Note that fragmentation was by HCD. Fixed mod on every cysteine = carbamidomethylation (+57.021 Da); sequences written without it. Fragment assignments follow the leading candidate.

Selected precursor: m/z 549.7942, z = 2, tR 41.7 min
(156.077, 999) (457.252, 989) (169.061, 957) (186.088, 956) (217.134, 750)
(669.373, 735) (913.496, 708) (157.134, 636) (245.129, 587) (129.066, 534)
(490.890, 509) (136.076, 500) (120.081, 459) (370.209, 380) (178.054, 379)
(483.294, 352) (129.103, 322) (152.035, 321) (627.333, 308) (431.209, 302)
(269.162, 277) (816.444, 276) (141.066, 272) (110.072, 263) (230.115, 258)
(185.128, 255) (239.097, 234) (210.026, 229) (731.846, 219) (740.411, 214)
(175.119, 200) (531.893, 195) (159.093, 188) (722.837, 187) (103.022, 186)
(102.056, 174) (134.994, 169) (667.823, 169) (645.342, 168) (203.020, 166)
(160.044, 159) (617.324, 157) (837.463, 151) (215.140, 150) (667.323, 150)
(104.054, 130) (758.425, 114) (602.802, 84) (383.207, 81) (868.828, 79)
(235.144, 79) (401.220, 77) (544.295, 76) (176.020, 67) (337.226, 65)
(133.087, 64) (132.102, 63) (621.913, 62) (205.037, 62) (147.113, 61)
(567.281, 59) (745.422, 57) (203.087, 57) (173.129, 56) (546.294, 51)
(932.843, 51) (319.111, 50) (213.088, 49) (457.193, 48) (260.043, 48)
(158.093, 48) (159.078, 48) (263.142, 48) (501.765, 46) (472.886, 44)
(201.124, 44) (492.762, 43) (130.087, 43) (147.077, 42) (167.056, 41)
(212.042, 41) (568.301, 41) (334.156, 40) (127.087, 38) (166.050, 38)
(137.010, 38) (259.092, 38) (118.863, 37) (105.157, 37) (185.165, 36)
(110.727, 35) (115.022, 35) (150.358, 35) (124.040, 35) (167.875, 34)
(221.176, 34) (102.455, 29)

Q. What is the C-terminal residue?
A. Histidine, H.

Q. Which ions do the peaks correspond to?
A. 110.072: immonium H, 120.081: immonium F, 156.077: y(1), 158.093: a(2), 159.093: immonium W, 169.061: b(2)-NH3, 186.088: b(2), 269.162: y(2), 370.209: y(3), 383.207: internal-WLT-H2O, 401.220: internal-WLT, 431.209: internal-PFW, 457.252: y(7)^2+, 483.294: y(4), 544.295: internal-PFWL, 645.342: internal-PFWLT, 669.373: y(5), 758.425: internal-PFWLTL, 816.444: y(6), 913.496: y(7)

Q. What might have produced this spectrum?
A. GQPFWLTLH, probability 99%

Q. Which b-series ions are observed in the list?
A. b2.

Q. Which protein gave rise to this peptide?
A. Protein-glutamine gamma-glutamyltransferase 2 (TGM2, P21980), residues 36 to 44.

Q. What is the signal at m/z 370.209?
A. m/z 370.209 corresponds to y(3), i.e. the last 3 residues (TLH), charge 1+.

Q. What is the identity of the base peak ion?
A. Ion: y(1). m/z: 156.077. Corresponds to the last residue (H), charge 1+.